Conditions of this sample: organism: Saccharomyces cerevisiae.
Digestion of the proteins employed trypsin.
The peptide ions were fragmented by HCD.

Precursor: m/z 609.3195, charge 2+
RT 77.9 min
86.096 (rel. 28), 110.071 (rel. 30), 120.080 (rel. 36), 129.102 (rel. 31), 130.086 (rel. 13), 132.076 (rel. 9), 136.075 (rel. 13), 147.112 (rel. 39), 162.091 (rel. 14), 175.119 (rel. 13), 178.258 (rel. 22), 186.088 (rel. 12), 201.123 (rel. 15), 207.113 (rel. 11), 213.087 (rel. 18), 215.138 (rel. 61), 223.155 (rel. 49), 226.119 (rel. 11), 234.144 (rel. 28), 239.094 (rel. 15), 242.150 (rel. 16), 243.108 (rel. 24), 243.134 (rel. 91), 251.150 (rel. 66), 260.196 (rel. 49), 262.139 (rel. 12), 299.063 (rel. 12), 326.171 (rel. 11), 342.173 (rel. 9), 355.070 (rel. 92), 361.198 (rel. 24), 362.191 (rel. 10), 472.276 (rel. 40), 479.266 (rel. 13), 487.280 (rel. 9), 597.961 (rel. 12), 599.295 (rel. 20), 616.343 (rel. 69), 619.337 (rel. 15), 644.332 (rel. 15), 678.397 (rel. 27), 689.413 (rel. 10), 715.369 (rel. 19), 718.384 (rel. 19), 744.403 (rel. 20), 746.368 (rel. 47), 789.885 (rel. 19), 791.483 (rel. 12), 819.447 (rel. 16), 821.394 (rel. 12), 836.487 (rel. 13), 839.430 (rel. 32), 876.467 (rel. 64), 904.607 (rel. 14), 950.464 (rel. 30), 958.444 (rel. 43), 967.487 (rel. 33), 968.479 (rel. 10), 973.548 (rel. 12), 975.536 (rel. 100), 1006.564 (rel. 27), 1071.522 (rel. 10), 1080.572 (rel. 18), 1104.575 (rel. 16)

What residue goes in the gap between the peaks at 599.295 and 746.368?
The gap comes to 147.073. The residue that fits is phenylalanine (F), residue mass 147.068.

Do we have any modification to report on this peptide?
No modifications to list.

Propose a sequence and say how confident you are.
HLQGYFPDIK (99%)

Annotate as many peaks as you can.
  86.096 imm(L/I)
  110.071 imm(H)
  120.080 imm(F)
  129.102 y1-H2O
  130.086 y1-NH3
  136.075 imm(Y)
  147.112 y1
  223.155 a2
  251.150 b2
  260.196 y2
  326.171 internal-PDI
  361.198 b3-H2O
  472.276 y4
  599.295 b5
  619.337 y5
  746.368 b6
  839.430 y7
  950.464 y8-NH3
  958.444 b8
  967.487 y8
  1071.522 b9
  1080.572 y9

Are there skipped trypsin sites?
None were missed.